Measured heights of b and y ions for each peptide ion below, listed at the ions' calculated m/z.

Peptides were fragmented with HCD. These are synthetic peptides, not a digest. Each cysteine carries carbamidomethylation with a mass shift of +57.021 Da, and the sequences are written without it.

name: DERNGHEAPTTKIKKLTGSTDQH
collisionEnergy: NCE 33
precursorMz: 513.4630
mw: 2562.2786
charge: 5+
m/z	abundance	label
156.08	100	y1+
201.09	3	b3++
245.08	3	b2+
250.61	6	y4++
284.14	19	y2+
294.12	3	y5++
355.15	46	b6++
373.16	3	y7++
399.16	15	y3+
401.18	3	b3+
409.89	4	y11+++
419.68	63	b7++
452.59	4	y12+++
455.19	73	b8++
486.28	4	y13+++
493.75	6	y9++
500.21	13	y4+
503.72	6	b9++
515.22	2	b4+
519.96	1	y14+++
552.31	11	y15+++
554.24	9	b10++
557.80	11	y10++
569.30	2	b15+++
572.24	9	b5+
575.99	5	y16+++
587.24	11	y5+
604.77	3	b11++
607.00	4	b16+++
614.34	9	y11++
619.00	3	y17+++
644.26	15	y6+
659.69	1	b18+++
668.82	6	b12++
678.39	3	y12++
688.70	2	b19+++
709.30	6	b6+
725.36	2	b13++
728.91	2	y13++
745.31	8	y7+
760.72	5	b21+++
827.96	2	y15++
838.34	5	b7+
858.40	3	y8+
909.38	10	b8+
986.49	2	y9+

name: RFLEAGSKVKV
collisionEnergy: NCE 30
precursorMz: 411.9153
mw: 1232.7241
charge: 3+
m/z	abundance	label
118.09	27	y1+
209.13	2	b3++
246.18	17	y2+
273.66	8	b4++
280.69	9	y5++
304.18	37	b2+
309.20	14	y6++
344.72	23	y7++
345.25	7	y3+
417.26	76	b3+
445.25	3	b8++
473.34	7	y4+
494.78	15	b9++
546.30	100	b4+
558.83	19	b10++
560.38	11	y5+
674.36	12	b6+
688.44	17	y7+
761.39	14	b7+
889.49	10	b8+
988.56	7	b9+

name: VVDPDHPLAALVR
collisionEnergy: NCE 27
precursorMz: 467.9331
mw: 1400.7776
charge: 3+
m/z	abundance	label
175.12	5	y1+
199.14	23	b2+
274.19	1	y2+
314.17	5	b3+
370.24	7	y7++
387.27	2	y3+
438.77	25	y8++
458.31	3	y4+
496.29	5	y9++
529.35	7	y5+
544.81	100	y10++
602.33	100	y11++
642.43	5	y6+
651.86	31	y12++
739.48	63	y7+
876.54	4	y8+
991.57	2	y9+

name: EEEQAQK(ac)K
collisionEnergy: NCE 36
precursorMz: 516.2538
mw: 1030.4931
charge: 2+
m/z	abundance	label
147.11	36	y1+
259.09	20	b2+
317.22	100	y2+
445.28	21	y3+
516.31	88	y4+
644.37	25	y5+
773.42	25	y6+